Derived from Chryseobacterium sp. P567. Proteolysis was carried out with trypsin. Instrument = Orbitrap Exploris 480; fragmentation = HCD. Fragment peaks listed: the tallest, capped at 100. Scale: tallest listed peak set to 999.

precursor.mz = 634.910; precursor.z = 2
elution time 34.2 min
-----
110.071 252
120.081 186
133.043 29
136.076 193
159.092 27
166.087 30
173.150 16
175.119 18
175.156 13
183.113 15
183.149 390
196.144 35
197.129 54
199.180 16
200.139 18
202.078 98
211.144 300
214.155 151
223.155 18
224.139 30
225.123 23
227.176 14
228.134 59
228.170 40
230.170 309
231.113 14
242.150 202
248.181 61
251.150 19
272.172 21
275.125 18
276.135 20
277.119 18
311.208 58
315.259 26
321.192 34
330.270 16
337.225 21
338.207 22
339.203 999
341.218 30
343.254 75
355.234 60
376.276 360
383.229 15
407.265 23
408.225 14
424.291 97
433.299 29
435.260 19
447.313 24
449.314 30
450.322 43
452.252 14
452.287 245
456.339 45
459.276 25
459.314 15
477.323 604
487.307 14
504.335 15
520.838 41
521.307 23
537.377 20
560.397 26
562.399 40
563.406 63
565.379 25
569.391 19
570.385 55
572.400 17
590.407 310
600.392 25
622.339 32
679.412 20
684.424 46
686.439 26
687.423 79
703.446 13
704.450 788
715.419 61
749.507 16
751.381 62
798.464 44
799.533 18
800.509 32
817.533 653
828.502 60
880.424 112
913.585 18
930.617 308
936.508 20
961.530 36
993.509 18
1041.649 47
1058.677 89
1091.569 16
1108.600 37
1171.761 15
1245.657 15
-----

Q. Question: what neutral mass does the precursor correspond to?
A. With 1.00728 as the proton mass, (m/z − 1.00728) × 2 = 1267.805 Da.

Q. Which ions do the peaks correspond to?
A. [(339.20, "b3+"), (704.45, "y4+"), (817.53, "y5+"), (477.32, "y2+"), (183.15, "a2+"), (376.28, "y1+"), (590.41, "y3+"), (230.17, "tag ion"), (930.62, "y6+"), (211.14, "b2+"), (452.29, "b4+"), (242.15, "int. LQ"), (214.16, "int. LQ-CO"), (424.29, "a4+"), (1058.68, "y7+"), (687.42, "y4-NH3+"), (355.23, "int. LQI"), (228.13, "int. IN"), (311.21, "a3+"), (1041.65, "y7-NH3+"), (520.84, "y7-H2O++"), (321.19, "b3-H2O+"), (800.51, "y5-NH3+"), (341.22, "int. IIN"), (686.44, "y4-H2O+"), (679.41, "b6+"), (435.26, "b4-NH3+"), (913.59, "y6-NH3+"), (200.14, "int. IN-CO"), (572.40, "y3-H2O+"), (199.18, "int. II-CO"), (459.31, "y2-H2O+"), (1171.76, "y8+"), (227.18, "int. II")]

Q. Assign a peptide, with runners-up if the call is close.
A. PLQIINLTK(tmt) (prob. 99%)

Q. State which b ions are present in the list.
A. b2, b3, b4 and b6.

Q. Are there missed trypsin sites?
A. Missed sites: 0.